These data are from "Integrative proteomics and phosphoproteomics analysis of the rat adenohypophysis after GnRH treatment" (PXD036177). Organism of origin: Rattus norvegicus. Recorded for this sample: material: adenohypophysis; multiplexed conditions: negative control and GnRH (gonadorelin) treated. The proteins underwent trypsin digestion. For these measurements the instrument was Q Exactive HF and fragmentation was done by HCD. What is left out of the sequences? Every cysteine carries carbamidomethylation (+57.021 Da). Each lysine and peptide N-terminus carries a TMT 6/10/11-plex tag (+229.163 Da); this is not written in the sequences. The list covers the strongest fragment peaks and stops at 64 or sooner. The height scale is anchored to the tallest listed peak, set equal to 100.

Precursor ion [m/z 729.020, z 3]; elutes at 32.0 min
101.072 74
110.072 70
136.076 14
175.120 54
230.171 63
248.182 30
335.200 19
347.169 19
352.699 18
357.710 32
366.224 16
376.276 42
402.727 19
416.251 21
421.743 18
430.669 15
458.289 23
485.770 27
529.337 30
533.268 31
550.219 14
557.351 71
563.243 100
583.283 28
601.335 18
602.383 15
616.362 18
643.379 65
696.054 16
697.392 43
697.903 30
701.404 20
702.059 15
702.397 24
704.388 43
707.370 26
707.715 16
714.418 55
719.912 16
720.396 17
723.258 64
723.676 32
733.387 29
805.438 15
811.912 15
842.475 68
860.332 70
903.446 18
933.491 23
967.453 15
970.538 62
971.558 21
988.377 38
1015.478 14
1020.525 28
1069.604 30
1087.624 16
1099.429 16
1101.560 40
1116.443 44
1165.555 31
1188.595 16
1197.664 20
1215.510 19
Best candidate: WLNAQQVQQHCPMCR (secure)
Calculated mass: 2184.0342 Da | Matched intensity: 49% | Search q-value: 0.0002 | Source protein: Anaphase-promoting complex subunit 11 (Anapc11, A6HLF9) | Location: 63-77 | Precursor neutral mass: 2184.038 Da | Residues the ladder does not order: H10-C11, P12-C14
Ion assignments:
101.072 74 Q immonium
110.072 70 H immonium
136.076 14 unassigned
175.120 54 y1
230.171 63 tag ion
248.182 30 unassigned
335.200 19 unassigned
347.169 19 unassigned
352.699 18 unassigned
357.710 32 unassigned
366.224 16 unassigned
376.276 42 unassigned
402.727 19 unassigned
416.251 21 b1
421.743 18 unassigned
430.669 15 y6++
458.289 23 unassigned
485.770 27 unassigned
529.337 30 b2
533.268 31 unassigned
550.219 14 y8-NH3++
557.351 71 unassigned
563.243 100 y4
583.283 28 unassigned
601.335 18 unassigned
602.383 15 unassigned
616.362 18 unassigned
643.379 65 b3
696.054 16 unassigned
697.392 43 b4-NH3
697.903 30 unassigned
701.404 20 unassigned
702.059 15 unassigned
702.397 24 unassigned
704.388 43 unassigned
707.370 26 unassigned
707.715 16 unassigned
714.418 55 b4
719.912 16 unassigned
720.396 17 unassigned
723.258 64 unassigned
723.676 32 unassigned
733.387 29 unassigned
805.438 15 unassigned
811.912 15 b11++
842.475 68 b5
860.332 70 y6
903.446 18 unassigned
933.491 23 unassigned
967.453 15 unassigned
970.538 62 b6
971.558 21 unassigned
988.377 38 y7
1015.478 14 unassigned
1020.525 28 unassigned
1069.604 30 b7
1087.624 16 unassigned
1099.429 16 y8-NH3
1101.560 40 unassigned
1116.443 44 y8
1165.555 31 unassigned
1188.595 16 unassigned
1197.664 20 b8
1215.510 19 y9